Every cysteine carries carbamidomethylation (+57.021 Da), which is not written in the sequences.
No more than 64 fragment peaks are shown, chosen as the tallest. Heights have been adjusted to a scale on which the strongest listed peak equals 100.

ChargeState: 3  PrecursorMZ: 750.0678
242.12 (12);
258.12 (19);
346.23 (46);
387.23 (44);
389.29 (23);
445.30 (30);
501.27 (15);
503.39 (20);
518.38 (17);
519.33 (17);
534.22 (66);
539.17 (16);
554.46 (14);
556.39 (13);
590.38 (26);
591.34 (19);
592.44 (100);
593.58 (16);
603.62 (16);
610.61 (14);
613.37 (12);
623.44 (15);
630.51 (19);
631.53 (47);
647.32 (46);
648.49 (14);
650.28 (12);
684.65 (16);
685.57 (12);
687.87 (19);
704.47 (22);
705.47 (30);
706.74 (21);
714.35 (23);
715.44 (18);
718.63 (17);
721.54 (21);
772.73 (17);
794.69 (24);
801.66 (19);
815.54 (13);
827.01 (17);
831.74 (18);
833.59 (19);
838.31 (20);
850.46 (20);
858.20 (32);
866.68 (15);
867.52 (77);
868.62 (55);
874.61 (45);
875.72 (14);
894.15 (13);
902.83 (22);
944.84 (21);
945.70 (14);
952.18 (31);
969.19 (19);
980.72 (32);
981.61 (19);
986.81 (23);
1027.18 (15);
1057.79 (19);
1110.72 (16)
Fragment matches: 242.12 = b2-NH3+ | 346.23 = y3+ | 387.23 = b3+ | 445.30 = y4+ | 503.39 = y9++ | 534.22 = b4+ | 592.44 = y5+ | 593.58 = y5+ iso1 | 613.37 = b11-H2O++ | 647.32 = b5+ | 648.49 = b5+ iso1 | 687.87 = y13++ | 705.47 = y6+ | 772.73 = b14++ | 801.66 = y15++ | 815.54 = y7-H2O+ | 833.59 = y7+ | 858.20 = y16++ | 874.61 = b7+ | 875.72 = b7+ iso1 | 902.83 = b16++ | 952.18 = b17++ | 980.72 = b18++
Ranking:
* (pyro)-QFQFIQVAGQLGDKIFVGNR - 99%
Elemental formula: C104H158N28O28
Monoisotopic mass: 2247.1800 Da
Observed mass: 2247.182 Da
Residues the ladder does not order: Q1-Q3, Q6-V7, A8-L11, G12-D13, N19-R20

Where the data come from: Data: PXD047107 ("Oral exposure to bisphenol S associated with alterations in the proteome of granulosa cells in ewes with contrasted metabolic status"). The sample was prepared from Ovis aries. Conditions of this sample: strain: Ile-de-France; material: granulosa cells from preovulatory follicles; fraction: gel band 3. The peptides result from digestion with trypsin. Acquisition instrument: LTQ Orbitrap Velos. The fragment scans are low resolution (about ±0.5 m/z).